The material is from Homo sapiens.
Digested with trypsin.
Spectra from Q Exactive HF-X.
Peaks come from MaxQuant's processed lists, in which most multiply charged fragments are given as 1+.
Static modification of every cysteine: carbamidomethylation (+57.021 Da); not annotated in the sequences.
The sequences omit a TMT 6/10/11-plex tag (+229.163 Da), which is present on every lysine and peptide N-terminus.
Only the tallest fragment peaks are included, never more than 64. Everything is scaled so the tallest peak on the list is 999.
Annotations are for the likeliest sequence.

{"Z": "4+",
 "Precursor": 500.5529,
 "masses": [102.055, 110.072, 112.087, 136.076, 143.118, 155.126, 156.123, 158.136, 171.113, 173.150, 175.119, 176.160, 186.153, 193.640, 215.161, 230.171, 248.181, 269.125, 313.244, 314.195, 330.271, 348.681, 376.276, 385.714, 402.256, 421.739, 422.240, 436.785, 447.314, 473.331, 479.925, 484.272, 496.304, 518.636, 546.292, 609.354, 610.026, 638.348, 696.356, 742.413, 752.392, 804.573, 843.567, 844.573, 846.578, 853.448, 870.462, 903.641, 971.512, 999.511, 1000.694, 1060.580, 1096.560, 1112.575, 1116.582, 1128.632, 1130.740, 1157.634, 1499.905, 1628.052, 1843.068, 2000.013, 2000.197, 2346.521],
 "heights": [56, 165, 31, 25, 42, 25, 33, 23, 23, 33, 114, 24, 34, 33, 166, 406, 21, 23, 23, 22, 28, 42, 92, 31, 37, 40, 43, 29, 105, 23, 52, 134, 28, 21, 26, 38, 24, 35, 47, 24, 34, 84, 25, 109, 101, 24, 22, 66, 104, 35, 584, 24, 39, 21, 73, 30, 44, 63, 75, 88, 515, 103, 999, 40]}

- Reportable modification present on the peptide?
  No modification to report.

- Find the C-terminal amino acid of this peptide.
  Lysine (K).

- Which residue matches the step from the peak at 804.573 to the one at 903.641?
  A gap of 99.068 fits valine (V), residue mass 99.068.

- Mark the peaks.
    376.28 y1
  447.31 y2
  804.57 y3
  903.64 y4
  1000.69 y5
  193.64 b1^2+
  870.46 b6
  999.51 b7
  1096.56 b8
  484.27 b2-NH3
  638.35 b4-NH3
  752.39 b5-NH3
  971.51 a7
  269.13 int PGN
  102.06 imm(E)
  112.09 imm(R-NH3)
  230.17 cleaved tag

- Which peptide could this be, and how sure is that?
  1. RDPGNTEPVKAK | 99%

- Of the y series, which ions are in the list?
  y1, y2, y3, y4 and y5.

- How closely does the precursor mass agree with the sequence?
  By calculation the m/z is 500.5530, which means an error of -0.3 ppm.

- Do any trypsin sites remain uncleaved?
  Cleavage was missed after R1 and K10, for a total of 2.

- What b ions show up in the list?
  b1, b6, b7 and b8.